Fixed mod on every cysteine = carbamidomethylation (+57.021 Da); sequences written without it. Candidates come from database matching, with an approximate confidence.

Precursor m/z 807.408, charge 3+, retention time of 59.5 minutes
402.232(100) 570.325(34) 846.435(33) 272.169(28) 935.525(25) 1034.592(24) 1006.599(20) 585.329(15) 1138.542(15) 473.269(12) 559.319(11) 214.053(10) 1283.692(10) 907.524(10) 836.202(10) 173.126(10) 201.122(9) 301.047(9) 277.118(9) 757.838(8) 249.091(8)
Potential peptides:
1) VTEVRPGPVVTM[Oxidation]YEFEPAPGTK	90%
Mods: oxidation on M12; Molecular formula: C109H170N26O34S; Explained intensity: 79%; Protein match: DNA translocase FtsK 2 (ftsK, A0A0K2G7I9); Protein positions: 338-359; Protein's organism: Nitrospira moscoviensis; Neutral mass: 2419.202 Da; Residues the ladder does not order: V1-T2, E3-R5, P6-V9, T11-M12, Y13-E14, F15-E16, P19-K22
Fragment ions: 402.232 is y4, 570.325 is y6, 846.435 is y8, 935.525 is b9, 1034.592 is b10, 1006.599 is a10, 585.329 is b5, 1138.542 is y10, 473.269 is y5, 559.319 is b11-H2O^2, 173.126 is a2, 201.122 is b2, 277.118 is int EF, 249.091 is int TM[Oxidation]

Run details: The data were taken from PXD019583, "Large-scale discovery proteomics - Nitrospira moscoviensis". Species: Nitrospira moscoviensis. Recorded for this sample: run type: fraction series; strain: M-1; genome: NZ_CP011801.1; material: cells; medium: NOB mineral salts medium with nitrite; setting: membrane bioreactor, steady state; extract: soluble protein fraction, high pH reversed-phase fractionated; fraction: high pH fraction 5. Protease for the digest: trypsin. Instrument | Q Exactive.